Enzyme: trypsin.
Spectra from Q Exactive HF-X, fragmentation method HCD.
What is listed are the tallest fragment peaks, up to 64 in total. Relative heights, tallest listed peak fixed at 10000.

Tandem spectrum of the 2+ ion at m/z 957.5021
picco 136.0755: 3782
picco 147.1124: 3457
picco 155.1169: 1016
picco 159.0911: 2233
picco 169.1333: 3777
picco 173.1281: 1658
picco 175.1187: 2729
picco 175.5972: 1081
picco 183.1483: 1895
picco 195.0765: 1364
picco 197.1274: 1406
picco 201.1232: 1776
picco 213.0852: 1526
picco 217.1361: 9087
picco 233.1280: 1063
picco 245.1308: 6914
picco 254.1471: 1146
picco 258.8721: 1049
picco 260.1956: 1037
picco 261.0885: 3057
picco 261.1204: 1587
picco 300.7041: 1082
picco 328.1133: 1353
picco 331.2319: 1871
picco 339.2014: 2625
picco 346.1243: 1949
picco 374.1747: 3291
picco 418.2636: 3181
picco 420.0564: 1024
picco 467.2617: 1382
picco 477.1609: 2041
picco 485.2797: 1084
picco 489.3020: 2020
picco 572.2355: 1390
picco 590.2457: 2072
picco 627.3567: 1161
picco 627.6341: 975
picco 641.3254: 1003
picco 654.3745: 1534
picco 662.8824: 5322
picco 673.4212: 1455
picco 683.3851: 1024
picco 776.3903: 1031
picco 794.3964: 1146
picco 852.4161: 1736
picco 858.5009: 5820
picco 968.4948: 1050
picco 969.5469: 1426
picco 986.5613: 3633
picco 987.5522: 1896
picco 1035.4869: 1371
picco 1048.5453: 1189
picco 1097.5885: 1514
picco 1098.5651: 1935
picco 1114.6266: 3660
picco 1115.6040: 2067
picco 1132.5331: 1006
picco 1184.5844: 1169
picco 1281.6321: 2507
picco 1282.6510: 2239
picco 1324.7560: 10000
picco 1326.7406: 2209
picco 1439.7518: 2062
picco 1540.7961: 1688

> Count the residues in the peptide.
It has 18 residues.

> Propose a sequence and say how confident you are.
IMETDPLQQGQALASALK
Probability correct: 99%

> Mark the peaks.
y13+ (1324.76) | a2+ (217.14) | b2+ (245.13) | y9+ (858.50) | y13++ (662.88) | y11+ (1114.63) | y10+ (986.56) | y1+ (147.11) | b3+ (374.17) | y4+ (418.26) | int ME (261.09) | int PLQ (339.20) | b5+ (590.25) | int METD (477.16) | y5+ (489.30) | int ETD (346.12) | y3+ (331.23) | y13-NH3++ (654.37) | int DP (213.09) | y11-NH3+ (1097.59) | y7+ (673.42) | b5-H2O+ (572.24) | int PLQQ (467.26) | int ETD-H2O (328.11) | y2+ (260.20)

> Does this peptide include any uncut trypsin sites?
No missed cleavages.

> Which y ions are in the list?
y1, y2, y3, y4, y5, y7, y9, y10, y11 and y13.